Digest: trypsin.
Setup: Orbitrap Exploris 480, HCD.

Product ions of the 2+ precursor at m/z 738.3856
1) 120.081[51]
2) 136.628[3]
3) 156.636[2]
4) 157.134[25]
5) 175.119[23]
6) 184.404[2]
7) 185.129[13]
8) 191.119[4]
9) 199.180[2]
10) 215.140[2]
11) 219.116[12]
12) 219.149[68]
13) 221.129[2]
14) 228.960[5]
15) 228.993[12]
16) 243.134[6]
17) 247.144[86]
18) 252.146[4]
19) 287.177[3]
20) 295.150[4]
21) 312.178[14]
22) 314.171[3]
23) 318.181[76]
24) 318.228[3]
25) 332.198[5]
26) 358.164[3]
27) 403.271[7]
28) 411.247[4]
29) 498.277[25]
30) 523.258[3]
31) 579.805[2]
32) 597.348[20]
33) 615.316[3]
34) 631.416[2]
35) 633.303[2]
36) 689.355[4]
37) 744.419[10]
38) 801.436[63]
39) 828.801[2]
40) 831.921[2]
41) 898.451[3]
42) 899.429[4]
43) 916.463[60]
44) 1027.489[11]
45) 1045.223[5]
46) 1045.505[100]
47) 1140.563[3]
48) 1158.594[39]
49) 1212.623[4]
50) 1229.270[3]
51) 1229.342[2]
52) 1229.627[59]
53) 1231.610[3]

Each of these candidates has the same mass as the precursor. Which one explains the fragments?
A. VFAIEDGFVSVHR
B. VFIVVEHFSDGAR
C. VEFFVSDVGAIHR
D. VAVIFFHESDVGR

A (VFAIEDGFVSVHR).

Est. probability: 99%
Fragment ions: immonium F at 120.081, int(AI-CO) at 157.134, y1 at 175.119, int(AI) at 185.129, int(IE-CO) at 215.140, a2 at 219.149, int(IE) at 243.134, b2 at 247.144, y2-NH3 at 295.150, y2 at 312.178, int(AIE) at 314.171, b3 at 318.181, int(FAI) at 332.198, int(IED) at 358.164, y3 at 411.247, y4 at 498.277, y9++ at 523.258, y10++ at 579.805, y5 at 597.348, y11++ at 615.316, y6 at 744.419, y7 at 801.436, y8-H2O at 898.451, y8-NH3 at 899.429, y8 at 916.463, y9-H2O at 1027.489, y9 at 1045.505, y10 at 1158.594, y11 at 1229.627